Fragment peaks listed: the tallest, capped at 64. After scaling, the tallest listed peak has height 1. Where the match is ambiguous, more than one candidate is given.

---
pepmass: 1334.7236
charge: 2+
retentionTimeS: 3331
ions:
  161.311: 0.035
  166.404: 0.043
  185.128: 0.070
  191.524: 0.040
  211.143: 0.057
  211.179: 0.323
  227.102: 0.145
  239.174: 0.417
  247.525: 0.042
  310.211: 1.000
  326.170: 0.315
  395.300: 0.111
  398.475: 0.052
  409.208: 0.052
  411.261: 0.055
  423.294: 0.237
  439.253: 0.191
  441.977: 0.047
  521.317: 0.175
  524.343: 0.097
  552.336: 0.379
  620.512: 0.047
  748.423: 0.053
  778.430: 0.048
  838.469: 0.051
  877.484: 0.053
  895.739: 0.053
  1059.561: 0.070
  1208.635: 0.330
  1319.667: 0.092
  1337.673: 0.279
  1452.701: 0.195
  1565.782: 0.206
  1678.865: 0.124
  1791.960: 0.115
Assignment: [+26.0157]-VLALEPEVILLDEPFSQIDAFRK [90%]
Precursor error: -7.4 ppm; Cleavages seen: 12 of 22; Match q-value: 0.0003; From protein: ABC transporter related (Fjoh_0257, A5FNC7); Species: Flavobacterium johnsoniae; Precursor neutral mass: 2667.433 Da
Assignments: 185.128 [internal-LA]; 211.179 [a2]; 227.102 [internal-EP]; 239.174 [b2]; 310.211 [b3]; 326.170 [internal-PEV]; 395.300 [a4]; 423.294 [b4]; 439.253 [internal-PEVI]; 521.317 [y4]; 524.343 [a5]; 552.336 [b5]; 778.430 [b7]; 877.484 [y7]; 1208.635 [y10]; 1319.667 [y11-H2O]; 1337.673 [y11]; 1452.701 [y12]; 1565.782 [y13]; 1678.865 [y14]; 1791.960 [b16]

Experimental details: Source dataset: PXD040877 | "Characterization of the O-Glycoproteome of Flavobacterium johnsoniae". Derived from Flavobacterium johnsoniae UW101. Sample conditions: strain: UW101; material: soluble fraction; extract: SDS-PAGE gel bands, trypsin digest. Digestion was done with trypsin. Instrument | Orbitrap Fusion Lumos.